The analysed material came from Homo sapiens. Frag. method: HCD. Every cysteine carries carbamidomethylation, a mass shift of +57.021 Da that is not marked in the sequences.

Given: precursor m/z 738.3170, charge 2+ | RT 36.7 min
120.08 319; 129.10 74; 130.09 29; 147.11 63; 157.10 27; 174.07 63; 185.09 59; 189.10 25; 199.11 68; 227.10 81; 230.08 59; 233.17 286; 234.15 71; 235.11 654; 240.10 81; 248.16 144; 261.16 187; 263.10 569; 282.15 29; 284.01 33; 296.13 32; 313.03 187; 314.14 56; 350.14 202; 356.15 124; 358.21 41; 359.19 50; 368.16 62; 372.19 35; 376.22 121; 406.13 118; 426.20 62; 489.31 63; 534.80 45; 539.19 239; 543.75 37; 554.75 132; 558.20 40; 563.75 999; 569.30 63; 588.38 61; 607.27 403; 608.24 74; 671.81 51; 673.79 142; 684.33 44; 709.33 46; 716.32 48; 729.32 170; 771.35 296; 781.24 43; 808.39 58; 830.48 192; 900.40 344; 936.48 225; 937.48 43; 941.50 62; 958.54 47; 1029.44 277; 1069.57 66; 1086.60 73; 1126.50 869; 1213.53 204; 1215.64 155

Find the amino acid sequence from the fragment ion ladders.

Converting the precursor at m/z 738.3170 (2+) to neutral mass gives 1474.619 Da.

y ions: C-terminus first, starting mass water plus a proton (19.018):
y1 147.11: +128.09 = K
y2 234.15: +87.04 = S
y? 569.30: +335.15 = a gap that this step does not resolve
y? 684.33: +115.03 = D
y? 771.35: +87.02 = S
y? 900.40: +129.05 = E
y? 1029.44: +129.04 = E
y? 1126.50: +97.06 = P
y? 1213.53: +87.03 = S
Gap from the last y ion to MH+: 262.10 = perhaps D + F, or M + M (order unknown)

b ions: N-terminus first, starting mass one proton (1.007):
b2 263.10: +262.09 = perhaps D + F, or M + M (order unknown)
b3 350.14: +87.04 = S

These singly charged ions give only part of the sequence: (262.09 Da)SPEESD(335.15 Da)SK.

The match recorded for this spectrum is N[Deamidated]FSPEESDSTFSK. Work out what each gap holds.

Gap 262.09 -> N[Deamidated]F (262.095)
Gap 335.15 -> STF (335.148)
Peptide mass: 1474.610 Da (calculated).

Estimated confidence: almost certain, 99%
Assignments: 120.08 -> imm F; 129.10 -> y1-H2O; 130.09 -> y1-NH3; 147.11 -> y1; 157.10 -> internal SP-CO; 185.09 -> internal SP; 199.11 -> internal PE-CO; 227.10 -> internal PE; 234.15 -> y2; 235.11 -> a2; 263.10 -> b2; 296.13 -> internal SPE-H2O; 314.14 -> internal SPE; 350.14 -> b3; 356.15 -> internal PEE; 554.75 -> y10-H2O 2+; 563.75 -> y10 2+; 569.30 -> y5; 607.27 -> y11 2+; 671.81 -> y12-H2O 2+; 684.33 -> y6; 729.32 -> prec-H2O 2+; 771.35 -> y7; 900.40 -> y8; 1029.44 -> y9; 1126.50 -> y10; 1213.53 -> y11